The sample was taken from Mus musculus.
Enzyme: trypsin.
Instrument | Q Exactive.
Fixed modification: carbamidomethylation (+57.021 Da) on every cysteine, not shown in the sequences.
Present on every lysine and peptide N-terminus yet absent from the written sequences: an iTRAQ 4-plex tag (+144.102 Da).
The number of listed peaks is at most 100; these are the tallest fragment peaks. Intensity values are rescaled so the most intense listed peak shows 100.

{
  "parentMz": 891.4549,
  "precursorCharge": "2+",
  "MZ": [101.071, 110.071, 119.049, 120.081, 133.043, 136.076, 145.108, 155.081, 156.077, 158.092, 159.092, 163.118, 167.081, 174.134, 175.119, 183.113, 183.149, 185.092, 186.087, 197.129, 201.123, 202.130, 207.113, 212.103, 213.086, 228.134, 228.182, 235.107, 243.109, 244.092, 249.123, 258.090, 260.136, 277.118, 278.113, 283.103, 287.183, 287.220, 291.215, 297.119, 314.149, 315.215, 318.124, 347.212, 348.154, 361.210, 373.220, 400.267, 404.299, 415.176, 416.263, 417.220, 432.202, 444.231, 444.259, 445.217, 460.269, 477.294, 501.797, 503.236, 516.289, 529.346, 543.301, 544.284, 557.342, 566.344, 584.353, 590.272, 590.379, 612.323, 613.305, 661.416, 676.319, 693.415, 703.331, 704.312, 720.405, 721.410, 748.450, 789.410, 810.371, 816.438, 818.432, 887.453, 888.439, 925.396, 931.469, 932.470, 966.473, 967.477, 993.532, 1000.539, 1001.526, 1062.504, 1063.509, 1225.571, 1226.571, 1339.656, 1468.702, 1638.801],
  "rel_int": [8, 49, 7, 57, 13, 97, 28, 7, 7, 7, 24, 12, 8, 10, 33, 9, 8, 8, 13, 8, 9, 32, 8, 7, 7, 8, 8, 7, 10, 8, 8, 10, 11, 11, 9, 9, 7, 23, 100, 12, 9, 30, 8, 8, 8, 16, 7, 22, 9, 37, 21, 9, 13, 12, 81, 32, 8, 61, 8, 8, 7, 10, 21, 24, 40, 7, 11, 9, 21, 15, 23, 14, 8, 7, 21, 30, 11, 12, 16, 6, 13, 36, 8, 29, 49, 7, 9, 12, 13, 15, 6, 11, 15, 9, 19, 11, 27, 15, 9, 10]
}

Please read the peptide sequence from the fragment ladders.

Precursor record: m/z 891.4549 | charge 2+ | neutral mass 1780.895 Da.

Beginning at water plus a proton (19.018), read the y ions from the C-terminus:
y1 175.119: +156.101 = R
y3 432.202: +257.083 = a gap (could be C(+57.02) + P, or E + Q, in either order)
y4 503.236: +71.034 = A
y5 590.272: +87.036 = S
y7 816.438: +226.166 = maybe L/I + L/I
y8 931.469: +115.031 = D
y9 1062.504: +131.035 = M
y10 1225.571: +163.067 = Y
Final y -> MH+: 556.33 = a gap of unknown composition

b ladder, read from the N-terminal end, beginning with a proton (1.007):
b1 202.130: +201.123 = G with the terminal +144.10
b2 315.215: +113.085 = L/I
b3 444.259: +129.044 = E
b4 557.342: +113.083 = L/I
b5 720.405: +163.063 = Y
b7 966.473: +246.068 = a gap (could be D + M, in either order)

From these steps alone: GLELYMD<gap 226.166>SA<gap 257.083>R. L stands for leucine or isoleucine, which have the same mass.

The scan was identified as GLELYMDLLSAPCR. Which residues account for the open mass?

- LL: calculated 226.168, observed 226.166
- PC[+57.0215]: calculated 257.083, observed 257.083
Calculated mass 1780.897 Da; observed 1780.895 Da.

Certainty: 99%
Peak assignments: 133.04 Imm-C(cam), 136.08 Imm-Y, 145.11 whole tag, 158.09 y1-17, 174.13 a1, 175.12 y1, 202.13 b1, 287.22 a2, 315.22 b2, 318.12 y2-17, 415.18 y3-17, 416.26 a3, 432.20 y3, 444.26 b3, 503.24 y4, 529.35 a4, 557.34 b4, 590.27 y5, 720.41 b5, 816.44 y7, 931.47 y8, 966.47 b7, 967.48 b7 iso1, 1062.50 y9, 1225.57 y10